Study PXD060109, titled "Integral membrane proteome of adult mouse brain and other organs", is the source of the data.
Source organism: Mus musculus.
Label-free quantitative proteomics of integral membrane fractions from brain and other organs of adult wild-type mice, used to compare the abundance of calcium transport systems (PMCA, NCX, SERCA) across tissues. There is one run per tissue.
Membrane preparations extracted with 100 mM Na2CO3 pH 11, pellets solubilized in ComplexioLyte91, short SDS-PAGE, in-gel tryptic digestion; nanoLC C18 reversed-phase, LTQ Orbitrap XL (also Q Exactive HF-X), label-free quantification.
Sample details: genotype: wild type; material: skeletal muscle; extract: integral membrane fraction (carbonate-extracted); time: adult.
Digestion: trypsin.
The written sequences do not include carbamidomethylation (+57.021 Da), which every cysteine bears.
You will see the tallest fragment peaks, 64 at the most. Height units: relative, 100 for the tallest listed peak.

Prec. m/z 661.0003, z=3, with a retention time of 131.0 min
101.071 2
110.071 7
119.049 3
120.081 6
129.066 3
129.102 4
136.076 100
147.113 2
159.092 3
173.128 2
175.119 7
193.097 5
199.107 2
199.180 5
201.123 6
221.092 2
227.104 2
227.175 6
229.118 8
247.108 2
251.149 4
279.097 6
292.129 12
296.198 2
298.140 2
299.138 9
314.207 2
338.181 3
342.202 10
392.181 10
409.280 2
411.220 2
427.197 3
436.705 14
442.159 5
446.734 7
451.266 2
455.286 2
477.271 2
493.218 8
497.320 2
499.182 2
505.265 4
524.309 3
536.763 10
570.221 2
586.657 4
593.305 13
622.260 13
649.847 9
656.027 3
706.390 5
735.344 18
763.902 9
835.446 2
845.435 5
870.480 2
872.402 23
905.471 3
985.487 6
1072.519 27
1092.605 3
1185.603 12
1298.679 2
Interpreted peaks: 101.071 is a2; 110.071 is imm(H); 129.066 is b2; 136.076 is imm(Y); 173.128 is internal-IS-CO; 175.119 is y1; 193.097 is internal-GY-CO; 199.180 is internal-LL-CO; 201.123 is internal-IS; 221.092 is internal-GY; 227.175 is internal-LL; 229.118 is internal-DL; 251.149 is internal-IH; 279.097 is internal-YD; 292.129 is b3; 296.198 is internal-LIS-H2O; 314.207 is internal-LIS; 338.181 is internal-SIH; 342.202 is internal-DLL; 392.181 is internal-YDL; 436.705 is y7^2; 442.159 is internal-YYD; 451.266 is internal-ISIH; 455.286 is internal-DLLI; 493.218 is y4; 499.182 is internal-GYYD; 505.265 is internal-YDLL; 536.763 is y9^2; 570.221 is b5; 593.305 is y10^2; 622.260 is y5; 649.847 is y11^2; 706.390 is y12^2; 735.344 is y6; 763.902 is y13^2; 845.435 is y14^2; 872.402 is y7; 985.487 is y8; 1072.519 is y9; 1185.603 is y10; 1298.679 is y11
Hits:
1. AGYYDLLISIHLESACR	99%
Calculated mass: 1979.9775 Da
Precursor mass error: +0.8 ppm
Backbone bonds with an ion: 13 of 16
Organism: Mus musculus
Order not fixed by the main ion series: A1-G2, S14-C16